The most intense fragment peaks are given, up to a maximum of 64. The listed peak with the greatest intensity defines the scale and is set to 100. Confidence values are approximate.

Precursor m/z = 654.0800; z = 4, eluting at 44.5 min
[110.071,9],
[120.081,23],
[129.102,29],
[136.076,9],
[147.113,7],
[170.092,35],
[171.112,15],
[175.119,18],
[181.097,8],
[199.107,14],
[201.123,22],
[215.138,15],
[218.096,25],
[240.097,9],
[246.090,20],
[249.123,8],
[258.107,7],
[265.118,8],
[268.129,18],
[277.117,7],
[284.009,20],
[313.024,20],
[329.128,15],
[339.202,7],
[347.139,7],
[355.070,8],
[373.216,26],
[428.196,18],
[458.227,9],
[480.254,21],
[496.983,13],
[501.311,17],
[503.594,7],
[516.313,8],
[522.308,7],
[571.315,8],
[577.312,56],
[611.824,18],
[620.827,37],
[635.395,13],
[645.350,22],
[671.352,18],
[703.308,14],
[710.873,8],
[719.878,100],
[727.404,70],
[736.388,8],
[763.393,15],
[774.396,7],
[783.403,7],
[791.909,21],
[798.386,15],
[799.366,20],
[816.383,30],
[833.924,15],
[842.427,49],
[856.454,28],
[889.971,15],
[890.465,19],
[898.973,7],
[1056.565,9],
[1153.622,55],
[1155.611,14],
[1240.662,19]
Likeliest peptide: NMTVEQLLTGSPTSPTVEPEKPTR picked at isotope +1
Conf.: 0.80
Lower-ranked matches: NMTVEQ[+0.9840]LLTGSPTSPTVEPEKPTR, probability 0.10
A deamidated peptide is hard to tell from a heavier isotope of the unmodified one.
Source protein: (E3-independent) E2 ubiquitin-conjugating enzyme (UBE2O, Q9C0C9)
Location: 826-849
Measured neutral mass: 2612.291 Da (M+1 peak)
Peak annotations (top candidate):
mz,ion
719.878,y13++
727.404,y6
577.312,y10++
1153.622,y10
842.427,y16++
620.827,y11++
816.383,b7
856.454,y7
373.216,y3
218.096,a2
201.123,internal TV
480.254,y13+++
791.909,y15++
246.090,b2
799.366,b7-NH3
1240.662,y11
890.465,y17-NH3++
611.824,y11-H2O++
671.352,y12++
175.119,y1
428.196,b4-H2O
501.311,y4
329.128,b3-H2O
833.924,y16-NH3++
889.971,y17-H2O++
215.138,internal LT
171.112,internal PT-CO
763.393,y14++
798.386,b7-H2O
703.308,b6
199.107,internal PT
1056.565,y9
240.097,internal EQ-H2O
458.227,internal TVEQ
710.873,y13-H2O++
181.097,internal PT-H2O
783.403,y15-NH3++
347.139,b3
898.973,y17++
258.107,internal EQ

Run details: Sample origin: Homo sapiens. The protease used was trypsin. Fragmentation technique: HCD.